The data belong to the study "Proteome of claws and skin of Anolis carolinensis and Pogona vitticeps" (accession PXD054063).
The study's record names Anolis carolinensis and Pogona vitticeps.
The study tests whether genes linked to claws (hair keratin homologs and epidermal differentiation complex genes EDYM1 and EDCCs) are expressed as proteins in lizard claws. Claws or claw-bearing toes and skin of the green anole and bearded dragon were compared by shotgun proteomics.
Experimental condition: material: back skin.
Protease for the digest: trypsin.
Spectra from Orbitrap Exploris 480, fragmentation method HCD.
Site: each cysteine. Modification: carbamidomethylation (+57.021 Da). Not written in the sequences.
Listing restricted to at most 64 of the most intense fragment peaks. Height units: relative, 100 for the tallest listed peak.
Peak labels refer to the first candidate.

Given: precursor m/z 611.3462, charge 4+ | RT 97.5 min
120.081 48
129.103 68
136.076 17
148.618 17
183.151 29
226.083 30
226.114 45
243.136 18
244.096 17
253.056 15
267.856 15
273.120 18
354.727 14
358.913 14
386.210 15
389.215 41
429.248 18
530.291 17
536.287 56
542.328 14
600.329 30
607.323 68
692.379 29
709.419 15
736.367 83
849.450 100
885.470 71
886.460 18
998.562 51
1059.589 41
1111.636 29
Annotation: 120.08 -> imm(F), 129.10 -> y1-18, 243.14 -> internal LE, 244.10 -> internal DQ, 273.12 -> internal SAN, 389.22 -> y4, 530.29 -> y10^2+, 536.29 -> y5, 607.32 -> y6, 692.38 -> b13^2+, 736.37 -> y7, 849.45 -> y8, 885.47 -> b8, 998.56 -> b9, 1059.59 -> y10, 1111.64 -> b10
Best match: LKGTLEDQIISANPLLEAFGNAK (weak) / IKGTLEDQIISANPLLEAFGNAK (weak)
The sequence fits with Ile and with Leu.